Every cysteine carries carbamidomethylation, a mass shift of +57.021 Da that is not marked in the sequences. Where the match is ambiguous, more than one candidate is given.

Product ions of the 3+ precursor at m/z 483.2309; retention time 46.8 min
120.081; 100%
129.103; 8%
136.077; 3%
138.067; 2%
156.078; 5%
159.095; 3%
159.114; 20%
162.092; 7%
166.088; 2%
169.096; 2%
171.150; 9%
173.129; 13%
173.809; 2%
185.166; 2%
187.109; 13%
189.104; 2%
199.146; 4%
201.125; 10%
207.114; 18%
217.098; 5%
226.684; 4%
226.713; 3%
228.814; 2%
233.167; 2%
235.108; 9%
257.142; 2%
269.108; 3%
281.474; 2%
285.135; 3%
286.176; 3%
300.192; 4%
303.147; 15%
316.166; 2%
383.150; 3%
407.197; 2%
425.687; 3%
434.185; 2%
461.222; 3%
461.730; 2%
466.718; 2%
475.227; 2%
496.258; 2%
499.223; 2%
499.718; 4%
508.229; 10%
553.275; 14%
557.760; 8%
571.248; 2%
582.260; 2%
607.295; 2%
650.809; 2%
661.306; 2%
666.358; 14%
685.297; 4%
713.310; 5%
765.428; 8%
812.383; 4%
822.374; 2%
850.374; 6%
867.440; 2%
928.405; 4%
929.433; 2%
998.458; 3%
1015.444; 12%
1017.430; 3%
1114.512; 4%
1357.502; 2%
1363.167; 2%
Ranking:
1) FSVVSDKNHMHF (high, 99%)
Modified residues: none
Precursor mass error: -0.4 ppm
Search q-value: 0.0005
Taxon: Homo sapiens
Cleavage: one end was not made by the enzyme
Order not fixed by the main ion series: none
Labelled peaks: 166.088: y1, 303.147: y2, 434.185: y3, 571.248: y4, 685.297: y5, 407.197: y6 2+, 928.405: y7, 1015.444: y8, 508.229: y8 2+, 1114.512: y9, 557.760: y9 2+, 607.295: y10 2+, 650.809: y11 2+, 235.108: b2, 285.135: y2-H2O, 499.223: y8-H2O 2+, 499.718: y8-NH3 2+, 217.098: b2-H2O, 316.166: b3-H2O, 207.114: a2, 159.114: SV-CO internal, 169.096: SV-H2O internal, 171.150: VV-CO internal, 187.109: SV internal, 199.146: VV internal, 269.108: HM internal, 286.176: SVV internal, 383.150: NHM internal, 120.081: imm F

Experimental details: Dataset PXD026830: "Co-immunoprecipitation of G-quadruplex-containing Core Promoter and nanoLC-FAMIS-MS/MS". The analysed material came from Homo sapiens. Sample details: strain: HEK293T; material: nuclear extract; extract: pull-down with biotinylated G4-containing core promoter DNA; treatment: vehicle (DMSO). Digest: trypsin. MS2 spectra: HCD, acquired on Orbitrap Exploris 480.